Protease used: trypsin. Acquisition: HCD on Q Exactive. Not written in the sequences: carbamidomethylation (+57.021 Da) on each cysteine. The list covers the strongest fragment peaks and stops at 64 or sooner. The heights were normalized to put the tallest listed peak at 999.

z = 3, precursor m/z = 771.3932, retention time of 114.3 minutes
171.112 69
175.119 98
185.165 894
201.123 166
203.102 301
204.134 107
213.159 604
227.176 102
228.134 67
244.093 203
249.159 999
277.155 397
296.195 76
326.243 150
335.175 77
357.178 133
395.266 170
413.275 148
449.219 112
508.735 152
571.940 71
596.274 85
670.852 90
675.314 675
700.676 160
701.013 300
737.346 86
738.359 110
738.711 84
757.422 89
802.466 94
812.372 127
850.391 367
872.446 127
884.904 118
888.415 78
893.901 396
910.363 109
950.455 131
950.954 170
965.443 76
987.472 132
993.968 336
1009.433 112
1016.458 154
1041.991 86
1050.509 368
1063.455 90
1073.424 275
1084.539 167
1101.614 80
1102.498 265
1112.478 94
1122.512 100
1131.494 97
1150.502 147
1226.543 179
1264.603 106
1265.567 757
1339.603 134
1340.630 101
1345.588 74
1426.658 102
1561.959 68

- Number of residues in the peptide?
  It has 21 residues.

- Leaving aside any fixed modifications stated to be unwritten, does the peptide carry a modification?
  Modifications to report: none.

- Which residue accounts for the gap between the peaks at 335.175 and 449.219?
  It works out to 114.044, which fits asparagine (N) (residue mass 114.043).

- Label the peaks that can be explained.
  a2 at 185.17; int LS at 201.12; y2 at 204.13; b2 at 213.16; int IL at 227.18; int EN at 244.09; b3 at 326.24; y3 at 335.18; b4-H2O at 395.27; b4 at 413.28; y4 at 449.22; y9++ at 508.74; y6 at 675.31; y19+++ at 700.68; y19+++ iso1 at 701.01; y13++ at 737.35; y7 at 812.37; y15++ at 850.39; y16-H2O++ at 884.90; y16++ at 893.90; y17++ at 950.46; y17++ iso1 at 950.95; y18++ at 993.97; y9 at 1016.46; y19-NH3++ at 1041.99; y19++ at 1050.51; y10 at 1131.49; y12 at 1345.59

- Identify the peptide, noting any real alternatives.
  VILSISPEKDVDGFHPENMGK, 99%